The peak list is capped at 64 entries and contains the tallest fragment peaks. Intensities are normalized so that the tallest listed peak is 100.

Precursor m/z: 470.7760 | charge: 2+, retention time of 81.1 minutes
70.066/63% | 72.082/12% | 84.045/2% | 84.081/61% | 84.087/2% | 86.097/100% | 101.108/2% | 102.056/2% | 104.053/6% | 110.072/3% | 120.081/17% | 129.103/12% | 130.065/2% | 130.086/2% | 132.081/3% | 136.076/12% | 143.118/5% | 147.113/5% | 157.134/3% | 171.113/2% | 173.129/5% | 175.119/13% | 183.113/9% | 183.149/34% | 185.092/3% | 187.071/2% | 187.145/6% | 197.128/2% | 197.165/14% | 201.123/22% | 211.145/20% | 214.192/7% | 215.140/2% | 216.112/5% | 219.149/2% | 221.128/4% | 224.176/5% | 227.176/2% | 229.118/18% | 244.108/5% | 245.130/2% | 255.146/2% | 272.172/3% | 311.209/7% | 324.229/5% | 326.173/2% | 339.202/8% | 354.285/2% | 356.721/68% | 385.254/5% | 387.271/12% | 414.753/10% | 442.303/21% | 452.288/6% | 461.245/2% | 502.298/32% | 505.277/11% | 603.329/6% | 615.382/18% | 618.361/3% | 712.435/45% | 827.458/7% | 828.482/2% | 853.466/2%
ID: LDPILVDR
Match confidence: 50%
Could also be: LDPLLVDR, probability 50%
Leucine and isoleucine cannot be told apart here.
Fragment annotation, assuming the first:
  70.07 Imm-P
  72.08 Imm-V
  86.10 Imm-L/I
  175.12 y1
  183.15 int PI-CO
  201.12 a2
  211.15 int PI
  227.18 int IL
  229.12 b2
  324.23 int PIL
  326.17 b3
  356.72 y6++
  502.30 y4
  615.38 y5
  712.44 y6
  827.46 y7

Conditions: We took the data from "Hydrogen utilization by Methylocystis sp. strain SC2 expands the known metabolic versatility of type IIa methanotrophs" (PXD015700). The sample under study is from Methylocystis hydrogenophila. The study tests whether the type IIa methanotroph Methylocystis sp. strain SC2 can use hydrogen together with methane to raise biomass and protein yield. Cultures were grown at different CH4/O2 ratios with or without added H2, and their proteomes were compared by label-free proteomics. Experimental condition: strain: SC2; material: cells. Protein cleavage by trypsin. Spectrometer: Q Exactive.